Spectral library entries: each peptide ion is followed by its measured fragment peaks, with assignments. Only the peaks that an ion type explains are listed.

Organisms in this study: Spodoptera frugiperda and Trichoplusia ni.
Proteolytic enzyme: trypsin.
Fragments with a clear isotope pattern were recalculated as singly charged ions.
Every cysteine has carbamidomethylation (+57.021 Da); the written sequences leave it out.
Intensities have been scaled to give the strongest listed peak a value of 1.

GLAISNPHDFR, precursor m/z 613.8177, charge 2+
Mz 143.1181; abundance 0.175; label a2
Mz 157.1339; abundance 0.084; label internal LA-CO
Mz 171.1129; abundance 0.253; label b2
Mz 175.1192; abundance 0.038; label y1
Mz 185.1284; abundance 0.044; label internal LA
Mz 201.1230; abundance 0.018; label internal IS
Mz 202.0822; abundance 0.020; label internal SN
Mz 235.1187; abundance 0.020; label internal PH
Mz 242.1501; abundance 0.378; label b3
Mz 272.1605; abundance 0.016; label internal AIS
Mz 322.1876; abundance 0.373; label y2
Mz 327.2406; abundance 0.045; label a4
Mz 350.1465; abundance 0.028; label internal PHD
Mz 355.2339; abundance 0.023; label b4
Mz 393.1891; abundance 0.018; label y6 2+
Mz 436.7050; abundance 0.066; label y7 2+
Mz 437.2122; abundance 0.075; label y3
Mz 442.2672; abundance 0.015; label b5
Mz 574.2736; abundance 0.038; label y4
Mz 654.2994; abundance 0.032; label y5-NH3
Mz 671.3267; abundance 0.637; label y5
Mz 768.3428; abundance 0.022; label y6-NH3
Mz 785.3692; abundance 0.228; label y6
Mz 854.3887; abundance 0.025; label y7-H2O
Mz 855.3769; abundance 0.040; label y7-NH3
Mz 872.4011; abundance 1.000; label y7
Mz 905.4544; abundance 0.053; label b9
Mz 985.4847; abundance 0.339; label y8
Mz 1039.4933; abundance 0.016; label y9-NH3
Mz 1056.5232; abundance 0.316; label y9
Mz 1226.6320; abundance 0.089; label precursor
Match probability: 99%